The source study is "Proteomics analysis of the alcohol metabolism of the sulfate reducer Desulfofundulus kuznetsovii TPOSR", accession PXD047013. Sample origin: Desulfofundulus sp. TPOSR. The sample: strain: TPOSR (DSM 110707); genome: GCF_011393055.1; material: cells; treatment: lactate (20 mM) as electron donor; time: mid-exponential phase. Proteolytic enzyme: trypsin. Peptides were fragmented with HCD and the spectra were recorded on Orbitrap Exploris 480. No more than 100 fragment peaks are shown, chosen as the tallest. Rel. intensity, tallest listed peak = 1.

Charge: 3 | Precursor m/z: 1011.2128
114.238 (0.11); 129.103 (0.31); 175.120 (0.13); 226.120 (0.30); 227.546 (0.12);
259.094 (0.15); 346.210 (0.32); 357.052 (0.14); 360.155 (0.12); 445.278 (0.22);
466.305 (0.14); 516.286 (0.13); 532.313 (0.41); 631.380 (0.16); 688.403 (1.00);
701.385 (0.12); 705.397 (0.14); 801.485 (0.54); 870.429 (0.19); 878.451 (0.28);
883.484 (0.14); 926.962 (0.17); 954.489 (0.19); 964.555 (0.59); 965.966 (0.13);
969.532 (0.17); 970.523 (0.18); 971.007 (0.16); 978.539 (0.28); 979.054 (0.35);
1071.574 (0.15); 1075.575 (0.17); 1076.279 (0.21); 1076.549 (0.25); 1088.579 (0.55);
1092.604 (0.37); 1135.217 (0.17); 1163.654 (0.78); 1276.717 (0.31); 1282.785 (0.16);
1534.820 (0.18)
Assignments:
346.210  y4
445.278  y5
532.313  y6
688.403  y8
801.485  y9
964.555  y10
1092.604  y11
1163.654  y12
1276.717  y13
1534.820  y15
631.380  b5
1088.579  b10
878.451  b16++
970.523  b18++
129.103  y1-H2O
1075.575  y11-NH3
466.305  b4-H2O
1071.574  b10-NH3
226.120  internal PQ
259.094  internal EE
Top candidate: ELKIFTGNANPQLAEEIAQYLGVSVGAAK (prob. 90%)
Chemical formula: C136H219N35O43
Stretches of unproven order: E1-F5, T6-N10, P11-A14, G22-V23, G26-K29